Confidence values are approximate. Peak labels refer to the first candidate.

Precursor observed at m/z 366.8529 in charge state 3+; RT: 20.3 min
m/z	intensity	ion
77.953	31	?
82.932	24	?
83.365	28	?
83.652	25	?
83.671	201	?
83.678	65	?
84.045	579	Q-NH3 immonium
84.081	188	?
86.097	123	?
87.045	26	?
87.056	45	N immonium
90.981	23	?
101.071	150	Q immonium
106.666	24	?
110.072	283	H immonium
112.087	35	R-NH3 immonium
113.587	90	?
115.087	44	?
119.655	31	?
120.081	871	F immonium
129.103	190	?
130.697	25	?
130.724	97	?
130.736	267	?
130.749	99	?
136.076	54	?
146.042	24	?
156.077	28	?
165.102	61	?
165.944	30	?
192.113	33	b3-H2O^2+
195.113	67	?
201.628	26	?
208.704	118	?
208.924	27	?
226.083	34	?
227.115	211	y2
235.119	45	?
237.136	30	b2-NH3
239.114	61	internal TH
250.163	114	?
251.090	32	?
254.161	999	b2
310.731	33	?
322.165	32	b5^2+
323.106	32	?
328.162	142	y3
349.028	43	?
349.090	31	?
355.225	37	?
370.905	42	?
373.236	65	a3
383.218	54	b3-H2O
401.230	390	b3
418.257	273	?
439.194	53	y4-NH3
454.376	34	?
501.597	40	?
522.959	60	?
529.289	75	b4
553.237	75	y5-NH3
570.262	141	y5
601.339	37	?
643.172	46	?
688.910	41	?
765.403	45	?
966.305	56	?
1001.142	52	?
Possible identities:
#1 RPFQNQTHA (prob. 99%)
Mods: none | Intensity explained: 58% | Bonds covered: 6 of 8 | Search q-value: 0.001 | Measured neutral mass: 1097.537 Da

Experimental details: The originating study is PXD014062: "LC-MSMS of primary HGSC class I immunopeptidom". Source species: Homo sapiens. Recorded for this sample: material: ovarian tumor tissue; clinical group: high-grade serous ovarian carcinoma; extract: MHC class I immunoprecipitated peptides (W6/32). No protease was used to prepare these peptides. Acquired on Q Exactive HF.